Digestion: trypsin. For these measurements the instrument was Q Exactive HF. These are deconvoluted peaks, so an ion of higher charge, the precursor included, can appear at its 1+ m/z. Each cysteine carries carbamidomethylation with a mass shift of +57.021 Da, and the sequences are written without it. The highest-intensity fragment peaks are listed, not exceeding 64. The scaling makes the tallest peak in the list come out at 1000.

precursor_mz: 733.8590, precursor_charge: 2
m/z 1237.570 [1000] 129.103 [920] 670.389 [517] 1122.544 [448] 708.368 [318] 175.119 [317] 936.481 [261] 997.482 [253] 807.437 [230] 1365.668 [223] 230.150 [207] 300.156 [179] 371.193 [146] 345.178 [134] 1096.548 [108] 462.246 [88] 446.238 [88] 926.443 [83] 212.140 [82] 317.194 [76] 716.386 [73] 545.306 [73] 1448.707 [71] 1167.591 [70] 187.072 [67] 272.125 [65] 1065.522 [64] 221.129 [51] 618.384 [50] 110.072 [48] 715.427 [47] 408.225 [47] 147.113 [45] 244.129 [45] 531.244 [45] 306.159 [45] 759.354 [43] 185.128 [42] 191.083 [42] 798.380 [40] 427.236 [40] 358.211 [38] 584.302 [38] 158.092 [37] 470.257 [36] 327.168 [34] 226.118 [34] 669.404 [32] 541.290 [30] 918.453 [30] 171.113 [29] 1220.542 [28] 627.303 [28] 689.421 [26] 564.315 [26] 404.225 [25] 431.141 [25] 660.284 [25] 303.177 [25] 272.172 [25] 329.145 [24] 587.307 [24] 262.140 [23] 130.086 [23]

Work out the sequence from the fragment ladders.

Neutral mass 1465.703 Da (precursor m/z 733.8590, 2+).

y ions, from the C-terminus, starting at water plus a proton (19.018):
y1 175.119: +156.101 = R
y3 317.194: +142.075 = possibly A + A
y4 446.238: +129.044 = E
y5 545.306: +99.068 = V
y6 708.368: +163.062 = Y
y7 807.437: +99.069 = V
y8 936.481: +129.044 = E
y9 1065.522: +129.041 = E
y10 1122.544: +57.022 = G
y11 1237.570: +115.026 = D
y12 1365.668: +128.098 = K
End of the y ladder to MH+: 101.04 = T

b series (read from the N-terminus; start 1.007, a proton):
b2 230.150: +229.143 = possibly K + T
b3 345.178: +115.028 = D
b ion 531.244: +186.066 = possibly W, or A + D, or E + G
b ion 660.284: +129.040 = E
b ion 759.354: +99.070 = V

That gives TKDGEEVYVE[gap 142.075]R; these steps do not settle the rest.

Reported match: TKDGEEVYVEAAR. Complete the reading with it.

142.075 = AA (calculated 142.074)
The peptide's calculated mass is 1465.705 Da.

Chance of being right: 99%
Ion assignments: 175.119 is y1; 317.194 is y3; 446.238 is y4; 545.306 is y5; 708.368 is y6; 807.437 is y7; 404.225 is y7(2+); 936.481 is y8; 1065.522 is y9; 1122.544 is y10; 1237.570 is y11; 1365.668 is y12; 230.150 is b2; 345.178 is b3; 531.244 is b5; 660.284 is b6; 759.354 is b7; 158.092 is y1-NH3; 1220.542 is y11-NH3; 212.140 is b2-H2O; 327.168 is b3-H2O; 187.072 is internal GE; 244.129 is internal KD; 272.125 is internal EAA; 300.156 is internal VEA; 371.193 is internal VEAA; 431.141 is internal DGEE